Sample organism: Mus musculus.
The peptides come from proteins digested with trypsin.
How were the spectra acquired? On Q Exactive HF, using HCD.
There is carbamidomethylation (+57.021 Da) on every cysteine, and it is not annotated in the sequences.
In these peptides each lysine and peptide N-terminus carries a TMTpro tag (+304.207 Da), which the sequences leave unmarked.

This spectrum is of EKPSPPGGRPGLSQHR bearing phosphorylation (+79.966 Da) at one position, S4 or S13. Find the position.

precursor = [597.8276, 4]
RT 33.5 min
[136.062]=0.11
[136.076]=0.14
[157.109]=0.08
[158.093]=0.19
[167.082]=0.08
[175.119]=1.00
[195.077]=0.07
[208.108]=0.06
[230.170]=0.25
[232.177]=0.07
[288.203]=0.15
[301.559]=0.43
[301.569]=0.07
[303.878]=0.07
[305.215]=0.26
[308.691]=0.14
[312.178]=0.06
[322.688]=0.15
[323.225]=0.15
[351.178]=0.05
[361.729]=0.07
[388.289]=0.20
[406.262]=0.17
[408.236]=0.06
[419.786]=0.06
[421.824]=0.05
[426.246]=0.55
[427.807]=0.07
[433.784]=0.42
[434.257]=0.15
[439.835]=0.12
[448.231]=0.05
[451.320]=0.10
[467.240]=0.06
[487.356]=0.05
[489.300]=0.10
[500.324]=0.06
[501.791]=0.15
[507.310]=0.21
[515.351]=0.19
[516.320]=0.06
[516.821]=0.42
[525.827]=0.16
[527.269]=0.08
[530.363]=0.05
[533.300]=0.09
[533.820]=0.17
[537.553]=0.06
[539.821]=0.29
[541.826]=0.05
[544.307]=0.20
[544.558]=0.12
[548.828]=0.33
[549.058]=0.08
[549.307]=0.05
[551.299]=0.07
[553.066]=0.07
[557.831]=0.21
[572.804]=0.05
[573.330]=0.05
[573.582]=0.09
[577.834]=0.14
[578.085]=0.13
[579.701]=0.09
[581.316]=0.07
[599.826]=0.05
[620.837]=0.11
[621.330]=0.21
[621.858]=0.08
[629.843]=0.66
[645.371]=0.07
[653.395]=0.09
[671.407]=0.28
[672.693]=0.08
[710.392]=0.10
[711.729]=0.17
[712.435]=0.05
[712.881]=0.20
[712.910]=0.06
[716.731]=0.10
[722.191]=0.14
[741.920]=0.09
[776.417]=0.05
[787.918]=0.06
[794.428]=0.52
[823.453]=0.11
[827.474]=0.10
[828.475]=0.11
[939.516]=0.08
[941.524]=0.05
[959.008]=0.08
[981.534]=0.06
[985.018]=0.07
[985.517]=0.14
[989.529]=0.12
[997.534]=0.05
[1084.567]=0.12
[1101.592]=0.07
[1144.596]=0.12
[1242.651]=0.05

Modification at S4 explains y4+ at 527.269, y12++ at 629.843 and y7+ at 794.428; modification at S13 does not. The answer is S4, corresponding to EKPS[Phospho]PPGGRPGLSQHR.

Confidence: 99%
Fragment assignments:
| m/z | ion |
|---|---|
| 175.119 | y1+ |
| 312.178 | y2+ |
| 527.269 | y4+ |
| 794.428 | y7+ |
| 581.316 | y11++ |
| 629.843 | y12++ |
| 434.257 | b1+ |
| 433.784 | b2++ |
| 157.109 | y1-H2O+ |
| 158.093 | y1-NH3+ |
| 776.417 | y7-H2O+ |
| 1144.596 | y11-NH3+ |
| 572.804 | y11-NH3++ |
| 620.837 | y12-H2O++ |
| 621.330 | y12-NH3++ |
| 712.881 | y14-H3PO4++ |
| 516.821 | b4-H3PO4++ |
| 406.262 | a1+ |
| 573.330 | precursor-H3PO4++++ |
| 305.215 | intact tag |
| 573.582 | precursor-H3PO4++++ iso1 |